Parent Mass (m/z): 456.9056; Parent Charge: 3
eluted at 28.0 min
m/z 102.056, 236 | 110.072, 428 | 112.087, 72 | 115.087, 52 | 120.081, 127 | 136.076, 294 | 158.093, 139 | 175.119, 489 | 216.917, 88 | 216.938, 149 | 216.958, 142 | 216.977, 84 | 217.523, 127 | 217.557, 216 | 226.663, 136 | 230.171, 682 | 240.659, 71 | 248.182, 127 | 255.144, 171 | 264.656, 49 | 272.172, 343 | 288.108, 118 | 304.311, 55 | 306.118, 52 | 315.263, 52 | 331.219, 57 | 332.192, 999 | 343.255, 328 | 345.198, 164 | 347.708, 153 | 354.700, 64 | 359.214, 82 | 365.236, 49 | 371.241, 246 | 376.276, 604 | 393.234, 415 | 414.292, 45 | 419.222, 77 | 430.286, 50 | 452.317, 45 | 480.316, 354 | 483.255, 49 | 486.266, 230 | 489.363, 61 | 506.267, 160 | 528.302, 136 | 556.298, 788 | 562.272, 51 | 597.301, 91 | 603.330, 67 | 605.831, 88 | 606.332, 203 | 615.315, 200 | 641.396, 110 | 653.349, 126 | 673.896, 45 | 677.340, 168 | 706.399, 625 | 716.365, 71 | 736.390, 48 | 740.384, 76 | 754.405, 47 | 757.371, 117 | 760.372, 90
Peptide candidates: {"(+229.16)-YYPTEDVPR": 0.99}
Modifications: a TMT 6/10/11-plex tag on the N-terminus
Chemical formula: C60[13C]4H94N13[15N]O19
Theoretical neutral mass: 1367.6924 Da
Mass error: +1.9 ppm
Matched intensity: 41%
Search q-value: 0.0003
Observed mass: 1367.695 Da
Stretches of unproven order: none
Peaks accounted for: 102.056 [E immonium]; 112.087 [R-NH3 immonium]; 136.076 [Y immonium]; 158.093 [y1-NH3+]; 175.119 [y1+]; 230.171 [intact tag]; 255.144 [y2-NH3+]; 272.172 [y2+]; 365.236 [a1+]; 371.241 [y3+]; 393.234 [b1+]; 486.266 [y4+]; 528.302 [a2+]; 556.298 [b2+]; 597.301 [y5-H2O+]; 615.315 [y5+]; 653.349 [b3+]; 716.365 [y6+]; 736.390 [b4-H2O+]; 754.405 [b4+]

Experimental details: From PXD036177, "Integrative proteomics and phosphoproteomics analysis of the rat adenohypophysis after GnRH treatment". The sample comes from Rattus norvegicus. Sample details: material: adenohypophysis; multiplexed conditions: negative control and GnRH (gonadorelin) treated. Peptides were generated by digestion with trypsin. Spectra were acquired by HCD fragmentation; the instrument was Q Exactive HF.